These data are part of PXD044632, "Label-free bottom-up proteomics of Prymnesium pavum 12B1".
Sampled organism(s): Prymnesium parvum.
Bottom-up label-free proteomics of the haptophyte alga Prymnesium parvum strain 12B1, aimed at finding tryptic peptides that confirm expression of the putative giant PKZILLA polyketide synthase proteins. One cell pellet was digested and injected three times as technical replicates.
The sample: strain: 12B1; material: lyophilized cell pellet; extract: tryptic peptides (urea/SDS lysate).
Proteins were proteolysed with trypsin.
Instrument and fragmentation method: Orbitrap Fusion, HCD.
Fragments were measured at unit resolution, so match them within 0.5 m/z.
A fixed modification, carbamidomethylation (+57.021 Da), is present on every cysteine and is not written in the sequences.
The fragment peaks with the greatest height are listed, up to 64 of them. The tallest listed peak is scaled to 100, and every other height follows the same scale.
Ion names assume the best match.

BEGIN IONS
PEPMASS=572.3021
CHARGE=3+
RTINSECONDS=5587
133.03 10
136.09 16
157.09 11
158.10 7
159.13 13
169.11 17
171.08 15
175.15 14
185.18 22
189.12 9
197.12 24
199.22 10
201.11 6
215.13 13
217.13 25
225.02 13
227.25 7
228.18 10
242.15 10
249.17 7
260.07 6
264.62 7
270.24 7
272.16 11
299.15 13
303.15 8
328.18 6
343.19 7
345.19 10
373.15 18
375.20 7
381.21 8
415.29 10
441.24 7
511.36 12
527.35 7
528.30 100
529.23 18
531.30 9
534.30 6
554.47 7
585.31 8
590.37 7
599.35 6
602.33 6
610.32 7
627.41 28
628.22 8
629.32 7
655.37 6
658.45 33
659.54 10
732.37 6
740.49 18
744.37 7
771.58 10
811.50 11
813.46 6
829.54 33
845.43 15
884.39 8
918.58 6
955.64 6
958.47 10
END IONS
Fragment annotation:
ion	m/z
y1-H2O	157.09
y1	175.15
y2	303.15
y4	528.30
y4 isotope	529.23
b5	531.30
b6-NH3 or b12-H2O++	585.31
b6	602.33
y5-NH3	610.32
y5	627.41
y5 isotope	628.22
b7-H2O	655.37
y6	740.49
b8	744.37
y7	811.50
b10-NH3	958.47
Proposed sequence: FGVLNAAACAIVPQQR
Conf.: 0.99
Monoisotopic mass: 1713.8985 Da | Error: -8.1 ppm | Share of listed intensity explained: 33% | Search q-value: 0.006 | Measured neutral mass: 1713.884 Da | Stretches of unproven order: F1-N5, P13-Q14